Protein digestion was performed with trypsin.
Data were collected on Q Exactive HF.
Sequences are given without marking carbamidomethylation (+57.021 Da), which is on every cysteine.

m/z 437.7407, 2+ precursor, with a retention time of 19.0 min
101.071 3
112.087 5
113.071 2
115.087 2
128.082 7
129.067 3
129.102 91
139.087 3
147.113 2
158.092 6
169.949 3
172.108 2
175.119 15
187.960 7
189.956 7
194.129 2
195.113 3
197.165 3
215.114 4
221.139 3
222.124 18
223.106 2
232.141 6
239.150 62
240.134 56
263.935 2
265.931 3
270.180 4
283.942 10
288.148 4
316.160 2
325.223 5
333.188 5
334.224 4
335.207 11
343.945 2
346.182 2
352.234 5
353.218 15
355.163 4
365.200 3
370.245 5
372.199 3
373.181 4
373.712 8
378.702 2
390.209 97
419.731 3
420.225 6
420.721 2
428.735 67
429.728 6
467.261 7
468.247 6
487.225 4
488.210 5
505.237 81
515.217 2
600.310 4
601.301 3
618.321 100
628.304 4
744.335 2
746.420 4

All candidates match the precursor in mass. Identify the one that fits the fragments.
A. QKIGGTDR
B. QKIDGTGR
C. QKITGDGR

QKIDGTGR, listed as B.

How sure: 0.99
Identified fragments: 175.119 y1+, 232.141 y2+, 333.188 y3+, 390.209 y4+, 505.237 y5+, 618.321 y6+, 746.420 y7+, 373.712 y7++, 370.245 b3+, 158.092 y1-NH3+, 215.114 y2-NH3+, 316.160 y3-NH3+, 372.199 y4-H2O+, 373.181 y4-NH3+, 487.225 y5-H2O+, 488.210 y5-NH3+, 600.310 y6-H2O+, 365.200 y7-NH3++, 239.150 b2-H2O+, 240.134 b2-NH3+, 352.234 b3-H2O+, 353.218 b3-NH3+, 467.261 b4-H2O+, 468.247 b4-NH3+, 101.071 a1+, 428.735 precursor-H2O++, 112.087 imm R-NH3